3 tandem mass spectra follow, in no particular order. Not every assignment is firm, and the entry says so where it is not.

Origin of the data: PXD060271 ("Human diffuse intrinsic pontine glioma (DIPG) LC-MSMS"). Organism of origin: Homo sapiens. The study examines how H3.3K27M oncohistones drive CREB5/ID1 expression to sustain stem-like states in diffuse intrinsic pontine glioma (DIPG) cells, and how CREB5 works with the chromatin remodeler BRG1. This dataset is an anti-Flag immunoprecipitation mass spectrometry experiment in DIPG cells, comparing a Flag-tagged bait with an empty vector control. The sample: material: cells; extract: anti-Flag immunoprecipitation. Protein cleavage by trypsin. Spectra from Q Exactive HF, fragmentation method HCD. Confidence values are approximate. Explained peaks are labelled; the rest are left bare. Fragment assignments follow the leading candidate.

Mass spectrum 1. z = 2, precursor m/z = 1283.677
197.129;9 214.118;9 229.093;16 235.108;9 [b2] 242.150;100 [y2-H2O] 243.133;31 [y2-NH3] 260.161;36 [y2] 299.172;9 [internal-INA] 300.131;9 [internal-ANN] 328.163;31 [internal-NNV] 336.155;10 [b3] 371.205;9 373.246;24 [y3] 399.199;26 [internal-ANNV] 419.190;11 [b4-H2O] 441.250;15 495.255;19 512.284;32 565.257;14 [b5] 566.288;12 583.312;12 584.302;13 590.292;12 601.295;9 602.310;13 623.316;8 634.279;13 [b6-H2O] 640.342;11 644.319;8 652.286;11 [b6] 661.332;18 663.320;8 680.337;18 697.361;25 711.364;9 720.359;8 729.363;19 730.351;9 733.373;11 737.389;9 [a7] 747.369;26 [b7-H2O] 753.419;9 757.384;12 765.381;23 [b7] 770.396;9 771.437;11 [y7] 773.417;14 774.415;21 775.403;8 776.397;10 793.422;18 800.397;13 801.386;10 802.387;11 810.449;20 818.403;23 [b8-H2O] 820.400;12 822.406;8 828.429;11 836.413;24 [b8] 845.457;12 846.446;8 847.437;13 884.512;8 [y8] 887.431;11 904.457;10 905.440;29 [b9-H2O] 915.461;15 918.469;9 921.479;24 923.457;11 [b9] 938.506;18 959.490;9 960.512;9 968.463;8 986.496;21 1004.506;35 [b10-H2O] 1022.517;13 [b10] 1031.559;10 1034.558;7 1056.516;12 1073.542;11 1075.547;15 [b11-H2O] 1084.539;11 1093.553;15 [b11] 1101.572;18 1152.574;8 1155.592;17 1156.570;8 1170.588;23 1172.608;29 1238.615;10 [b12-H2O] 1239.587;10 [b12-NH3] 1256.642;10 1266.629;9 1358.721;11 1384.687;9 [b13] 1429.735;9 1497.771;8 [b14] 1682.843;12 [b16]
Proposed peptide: AYTTQSLASVAYQINALANNVLQL - almost certain, 99%

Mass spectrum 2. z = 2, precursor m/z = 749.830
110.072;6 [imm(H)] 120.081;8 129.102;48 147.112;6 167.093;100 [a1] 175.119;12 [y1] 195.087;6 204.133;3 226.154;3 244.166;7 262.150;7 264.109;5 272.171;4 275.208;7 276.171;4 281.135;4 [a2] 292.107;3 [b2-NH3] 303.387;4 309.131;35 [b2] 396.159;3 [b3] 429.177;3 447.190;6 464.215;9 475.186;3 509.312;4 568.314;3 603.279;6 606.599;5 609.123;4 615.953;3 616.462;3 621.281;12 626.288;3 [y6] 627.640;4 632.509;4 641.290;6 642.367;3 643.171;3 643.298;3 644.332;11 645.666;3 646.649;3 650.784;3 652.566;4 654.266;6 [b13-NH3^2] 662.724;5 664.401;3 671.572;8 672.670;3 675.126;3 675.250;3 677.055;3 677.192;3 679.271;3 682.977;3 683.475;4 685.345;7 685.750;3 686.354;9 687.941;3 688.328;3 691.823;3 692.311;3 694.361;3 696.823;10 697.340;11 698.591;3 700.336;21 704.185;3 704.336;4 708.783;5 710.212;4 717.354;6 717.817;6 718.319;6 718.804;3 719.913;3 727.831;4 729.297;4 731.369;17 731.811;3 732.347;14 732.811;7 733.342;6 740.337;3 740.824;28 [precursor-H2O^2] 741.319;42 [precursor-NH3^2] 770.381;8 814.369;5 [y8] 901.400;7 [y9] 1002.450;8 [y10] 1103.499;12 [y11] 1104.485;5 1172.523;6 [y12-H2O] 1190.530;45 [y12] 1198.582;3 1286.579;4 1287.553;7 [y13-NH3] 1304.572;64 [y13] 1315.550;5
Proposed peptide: H(cam)NSTTSSTSSGGYR - more likely than not, 70%; alternatively (cam)-HNSTTSSTSSGGYR - less likely, 20%
These differ only in where the modification sits.

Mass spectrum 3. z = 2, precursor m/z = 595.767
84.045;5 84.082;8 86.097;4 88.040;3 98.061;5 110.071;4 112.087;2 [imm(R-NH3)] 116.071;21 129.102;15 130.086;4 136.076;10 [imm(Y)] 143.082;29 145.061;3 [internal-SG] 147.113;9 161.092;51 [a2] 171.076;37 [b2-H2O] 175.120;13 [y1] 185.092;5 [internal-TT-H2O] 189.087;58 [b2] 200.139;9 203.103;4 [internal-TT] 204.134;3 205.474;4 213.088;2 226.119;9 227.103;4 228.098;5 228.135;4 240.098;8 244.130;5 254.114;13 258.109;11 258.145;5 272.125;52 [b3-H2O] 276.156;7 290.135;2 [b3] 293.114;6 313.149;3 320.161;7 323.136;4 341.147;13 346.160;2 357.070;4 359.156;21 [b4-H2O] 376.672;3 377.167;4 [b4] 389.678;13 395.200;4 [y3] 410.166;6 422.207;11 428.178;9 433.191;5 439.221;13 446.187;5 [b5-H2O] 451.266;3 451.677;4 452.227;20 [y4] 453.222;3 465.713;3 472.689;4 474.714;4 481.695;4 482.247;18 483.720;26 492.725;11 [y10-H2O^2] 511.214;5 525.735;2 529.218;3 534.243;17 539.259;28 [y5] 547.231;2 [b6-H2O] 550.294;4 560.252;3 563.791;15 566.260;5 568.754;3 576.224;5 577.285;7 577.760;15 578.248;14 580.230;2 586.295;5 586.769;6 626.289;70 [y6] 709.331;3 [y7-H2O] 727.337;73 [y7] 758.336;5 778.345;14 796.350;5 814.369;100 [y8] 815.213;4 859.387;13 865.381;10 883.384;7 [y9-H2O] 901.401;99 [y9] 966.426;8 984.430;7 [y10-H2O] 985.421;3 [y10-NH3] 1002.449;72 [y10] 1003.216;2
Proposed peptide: STTSSTSSGGYR - almost certain, 99%